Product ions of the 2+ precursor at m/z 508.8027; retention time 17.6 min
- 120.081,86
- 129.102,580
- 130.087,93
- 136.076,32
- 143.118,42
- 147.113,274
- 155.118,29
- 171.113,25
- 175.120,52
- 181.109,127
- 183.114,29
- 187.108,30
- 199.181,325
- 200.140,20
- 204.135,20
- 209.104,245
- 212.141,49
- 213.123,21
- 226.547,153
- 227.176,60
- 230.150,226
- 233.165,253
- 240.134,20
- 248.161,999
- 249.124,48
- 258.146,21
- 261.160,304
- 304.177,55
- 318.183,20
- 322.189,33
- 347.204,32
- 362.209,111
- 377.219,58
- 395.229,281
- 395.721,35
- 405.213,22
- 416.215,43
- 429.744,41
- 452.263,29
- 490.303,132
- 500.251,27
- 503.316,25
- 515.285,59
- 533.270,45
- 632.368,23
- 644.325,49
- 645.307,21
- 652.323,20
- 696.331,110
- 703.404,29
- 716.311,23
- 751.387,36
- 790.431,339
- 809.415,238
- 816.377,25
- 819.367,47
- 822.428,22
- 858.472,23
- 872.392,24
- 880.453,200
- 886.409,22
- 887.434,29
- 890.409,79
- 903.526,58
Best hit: IISAEKVEK (confidence 0.50) / ILSAEKVEK (confidence 0.50)
The I/L forms fit the peaks equally well.
Assigned peaks (first sequence): 129.10 y1-H2O, 130.09 y1-NH3, 147.11 y1, 199.18 a2, 227.18 b2, 258.15 y2-H2O, 395.72 y7^2, 452.26 y8^2, 503.32 y4, 632.37 y5, 703.40 y6, 790.43 y7, 903.53 y8
Probably co-isolated: HALYGEATR (2+), giving 175.12 y1, 209.10 b2, 322.19 b3, 347.20 y3, 533.27 y5, 696.33 y6, 809.42 y7, 880.45 y8

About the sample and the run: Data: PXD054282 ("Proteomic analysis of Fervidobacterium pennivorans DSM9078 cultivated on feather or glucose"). The sample is from Fervidobacterium pennivorans DSM 9078. Conditions of this sample: strain: DSM 9078; genome: CP003260. Digestion of the proteins employed trypsin. Instrument | Orbitrap Exploris 480.